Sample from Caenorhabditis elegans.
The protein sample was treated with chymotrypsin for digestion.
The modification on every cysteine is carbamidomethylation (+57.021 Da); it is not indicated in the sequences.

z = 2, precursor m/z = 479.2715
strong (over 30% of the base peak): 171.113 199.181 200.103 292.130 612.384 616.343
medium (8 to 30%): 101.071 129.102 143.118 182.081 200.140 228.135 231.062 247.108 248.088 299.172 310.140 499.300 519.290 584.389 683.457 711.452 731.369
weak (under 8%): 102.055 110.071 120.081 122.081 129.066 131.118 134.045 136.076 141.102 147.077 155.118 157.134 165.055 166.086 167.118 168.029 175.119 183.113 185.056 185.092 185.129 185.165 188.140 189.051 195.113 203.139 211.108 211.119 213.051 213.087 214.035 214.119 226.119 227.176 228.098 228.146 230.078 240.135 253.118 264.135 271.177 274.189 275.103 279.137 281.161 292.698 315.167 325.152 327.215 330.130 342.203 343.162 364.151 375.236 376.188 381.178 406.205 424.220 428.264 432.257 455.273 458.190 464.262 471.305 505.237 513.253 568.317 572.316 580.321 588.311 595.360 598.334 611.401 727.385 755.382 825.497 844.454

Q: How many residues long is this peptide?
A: A total of 9 residues.

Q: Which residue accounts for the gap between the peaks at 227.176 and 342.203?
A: The spacing comes out at 115.027. That corresponds to aspartate (D), residue mass 115.027.

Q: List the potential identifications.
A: LIDPSGTVR
Assignment confidence: confident

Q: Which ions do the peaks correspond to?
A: {"y6": 616.343, "a2": 199.181, "y7": 731.369, "y5": 519.290, "y1": 175.119, "b2": 227.176, "y6-H2O": 598.334, "y4": 432.257, "b3": 342.203, "y8": 844.454, "PSGT internal": 343.162, "y3": 375.236, "y2": 274.189}

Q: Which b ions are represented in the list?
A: b2 and b3.

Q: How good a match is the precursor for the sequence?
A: By calculation the m/z is 479.2718, which means an error of -0.7 ppm.